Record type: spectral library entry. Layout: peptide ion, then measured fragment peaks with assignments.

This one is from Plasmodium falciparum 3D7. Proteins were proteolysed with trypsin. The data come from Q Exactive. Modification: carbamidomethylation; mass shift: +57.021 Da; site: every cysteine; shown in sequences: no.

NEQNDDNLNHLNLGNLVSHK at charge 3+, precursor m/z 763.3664
157.061 ... 28
159.092 ... 65
159.113 ... 28 = internal-VS-CO
167.093 ... 15
171.076 ... 28
173.129 ... 19
175.119 ... 23
181.061 ... 35
183.113 ... 16
185.056 ... 32
187.108 ... 19 = internal-VS
195.088 ... 23
197.103 ... 14 = internal-SH-CO
199.072 ... 44
200.139 ... 15 = internal-NL-CO
202.082 ... 26
215.139 ... 16
216.098 ... 100 = a2
221.129 ... 15
225.098 ... 70 = internal-SH
228.134 ... 24 = internal-NL
239.114 ... 53
243.109 ... 34 = internal-QN
244.093 ... 69 = b2
244.166 ... 21
251.150 ... 16 = internal-HL
252.109 ... 23 = internal-NH
258.109 ... 15 = internal-EQ
258.145 ... 14
260.197 ... 20
261.120 ... 12
266.161 ... 49 = y2-H2O
268.093 ... 20
272.160 ... 12
284.172 ... 59 = y2
353.194 ... 22 = y3-H2O
365.194 ... 16 = internal-LNH
371.204 ... 97 = y3
372.152 ... 28 = b3
399.209 ... 12
402.159 ... 14
470.272 ... 36 = y4
613.330 ... 51
754.422 ... 58 = y7
867.506 ... 35 = y8
936.416 ... 13
969.597 ... 27
981.548 ... 67 = y9
1094.632 ... 42 = y10
1160.613 ... 21
1231.690 ... 35 = y11
1231.694 ... 18
1345.733 ... 31 = y12
1346.703 ... 19
1417.727 ... 15
1525.723 ... 16
1572.861 ... 25 = y14
1657.783 ... 13
1687.892 ... 20 = y15
1802.912 ... 27 = y16
1916.957 ... 39 = y17
2027.990 ... 41 = y18-NH3
2167.019 ... 12
2184.043 ... 18
Match confidence: probable

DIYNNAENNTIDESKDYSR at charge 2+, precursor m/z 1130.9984
159.092 ... 45
175.119 ... 31 = y1
184.071 ... 6
201.123 ... 64 = a2
202.082 ... 16
229.093 ... 19 = internal-NN
229.118 ... 25 = b2
244.093 ... 7 = internal-EN
262.151 ... 22 = y2
278.113 ... 29 = internal-YN
300.131 ... 16 = internal-NNA
375.128 ... 9
388.161 ... 8
392.157 ... 6 = internal-YNN
392.180 ... 6 = b3
425.214 ... 100 = y3
446.167 ... 6
463.194 ... 8 = internal-YNNA
483.221 ... 7
496.252 ... 6
506.225 ... 9 = b4
514.261 ... 6
540.241 ... 47 = y4
575.245 ... 5
603.240 ... 8 = b5-NH3
613.332 ... 7
620.265 ... 6 = b5
630.345 ... 18
648.824 ... 7
668.336 ... 6 = y5
674.278 ... 6 = b6-NH3
691.302 ... 18 = b6
693.302 ... 7
755.367 ... 43 = y6
770.376 ... 6
789.424 ... 6
866.393 ... 7 = y7-H2O
878.390 ... 6 = y15++
884.408 ... 61 = y7
902.419 ... 7
999.437 ... 53 = y8
1008.437 ... 7 = y17-NH3++
1016.947 ... 20 = y17++
1112.518 ... 23 = y9
1122.493 ... 27 = parent-NH3++
1142.604 ... 18
1213.566 ... 39 = y10
1295.635 ... 32
1327.615 ... 31 = y11
1407.606 ... 7
1424.630 ... 15 = y12-NH3
1441.653 ... 59 = y12
1443.728 ... 22
1453.165 ... 7
1552.677 ... 9 = y13-H2O
1570.687 ... 50 = y13
1574.699 ... 19
1576.695 ... 8
1591.719 ... 9
1592.749 ... 7
1594.819 ... 32
1641.737 ... 32 = y14
1755.774 ... 26 = y15
1869.811 ... 17 = y16
Match confidence: secure

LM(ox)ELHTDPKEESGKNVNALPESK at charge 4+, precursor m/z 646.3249
180.102 ... 29
186.124 ... 10 = internal-GK
197.129 ... 10 = b2-CH4SO
199.108 ... 10 = internal-PE-CO
214.119 ... 6 = internal-NV
216.135 ... 11 = y2-H2O
226.119 ... 3
226.155 ... 20 = internal-PK
227.103 ... 17 = internal-PE
234.145 ... 60 = y2
239.114 ... 4 = internal-HT
251.150 ... 5 = internal-LH
261.127 ... 9 = b2
273.156 ... 3 = internal-SGK
277.086 ... 3 = internal-M(ox)E
292.104 ... 5
299.171 ... 4 = internal-NAL
314.135 ... 12 = internal-TDP
326.171 ... 6 = b3-CH4SO
332.146 ... 4
336.131 ... 8 = internal-HTD-H2O
345.177 ... 7 = y3-H2O
354.141 ... 29 = internal-HTD
355.197 ... 7 = internal-PKE
380.194 ... 5 = internal-ELH
390.170 ... 15 = b3
424.220 ... 4
442.230 ... 10 = y4-H2O
460.241 ... 100 = y4
467.225 ... 9 = internal-LHTD
484.240 ... 4 = internal-PKEE
503.255 ... 4 = b4
548.320 ... 4
563.798 ... 4
573.325 ... 13 = y5
578.256 ... 6
596.267 ... 10
612.323 ... 9
640.313 ... 8 = b5
644.361 ... 16 = y6
679.305 ... 4
741.369 ... 3
743.304 ... 7
756.391 ... 6
758.405 ... 21 = y7
774.378 ... 10
792.388 ... 26 = b7-CH4SO
838.377 ... 11 = b7-H2O
852.422 ... 3
856.387 ... 55 = b7
857.472 ... 8 = y8
870.432 ... 7
941.503 ... 6
971.521 ... 9 = y9
1042.519 ... 4
1154.587 ... 3
1243.665 ... 4 = y12
1267.666 ... 11
1353.715 ... 3
1501.751 ... 11 = y14
1629.849 ... 7 = y15
1709.879 ... 4 = y16-NH3
1726.908 ... 16 = y16
2080.033 ... 3 = y19
Match confidence: secure